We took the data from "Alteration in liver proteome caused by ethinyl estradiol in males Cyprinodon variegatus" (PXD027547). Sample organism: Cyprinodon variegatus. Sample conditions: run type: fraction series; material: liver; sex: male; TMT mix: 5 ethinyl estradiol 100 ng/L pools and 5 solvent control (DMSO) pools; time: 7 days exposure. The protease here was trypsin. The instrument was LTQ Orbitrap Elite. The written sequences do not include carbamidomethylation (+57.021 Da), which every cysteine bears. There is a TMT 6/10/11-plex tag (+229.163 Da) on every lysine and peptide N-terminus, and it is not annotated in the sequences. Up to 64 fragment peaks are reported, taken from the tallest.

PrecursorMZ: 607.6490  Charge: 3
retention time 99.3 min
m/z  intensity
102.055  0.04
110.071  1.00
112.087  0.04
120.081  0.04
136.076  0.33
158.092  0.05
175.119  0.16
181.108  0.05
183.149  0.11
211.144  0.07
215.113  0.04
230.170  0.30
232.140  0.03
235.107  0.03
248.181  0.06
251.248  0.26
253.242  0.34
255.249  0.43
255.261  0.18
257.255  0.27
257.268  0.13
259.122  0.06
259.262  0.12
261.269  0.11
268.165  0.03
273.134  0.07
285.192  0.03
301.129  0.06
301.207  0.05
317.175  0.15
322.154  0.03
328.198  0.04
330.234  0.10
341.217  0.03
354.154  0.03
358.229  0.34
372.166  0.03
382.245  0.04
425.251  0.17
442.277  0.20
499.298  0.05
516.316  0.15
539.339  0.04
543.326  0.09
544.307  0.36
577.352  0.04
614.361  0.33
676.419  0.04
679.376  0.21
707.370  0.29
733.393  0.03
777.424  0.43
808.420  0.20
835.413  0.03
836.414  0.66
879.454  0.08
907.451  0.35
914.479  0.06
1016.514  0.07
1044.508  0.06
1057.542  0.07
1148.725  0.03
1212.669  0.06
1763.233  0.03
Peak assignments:
- 102.055: E immonium
- 110.071: H immonium
- 112.087: R-NH3 immonium
- 136.076: Y immonium
- 158.092: y1-NH3
- 175.119: y1
- 183.149: internal PL-CO
- 211.144: internal PL
- 215.113: y2-NH3
- 230.170: cleaved tag
- 232.140: y2
- 235.107: internal YA
- 268.165: internal PLG
- 273.134: internal HY-CO
- 301.129: internal HY
- 328.198: y3-NH3
- 330.234: a1
- 358.229: b1
- 372.166: internal AHY
- 425.251: y4-NH3
- 442.277: y4
- 516.316: a2
- 543.326: y5
- 544.307: b2
- 614.361: y6
- 679.376: a3
- 707.370: b3
- 777.424: y7
- 808.420: a4
- 836.414: b4
- 879.454: a5
- 907.451: b5
- 914.479: y8
- 1016.514: a6
- 1044.508: b6
Peptide: QWYEAHYATPLGR, 0.99
Calculated monoisotopic mass: 1819.9209 Da
Error: +2.4 ppm
Bonds covered: 11 of 12
Taxon: Cyprinodon variegatus
Stretches of unproven order: P10-L11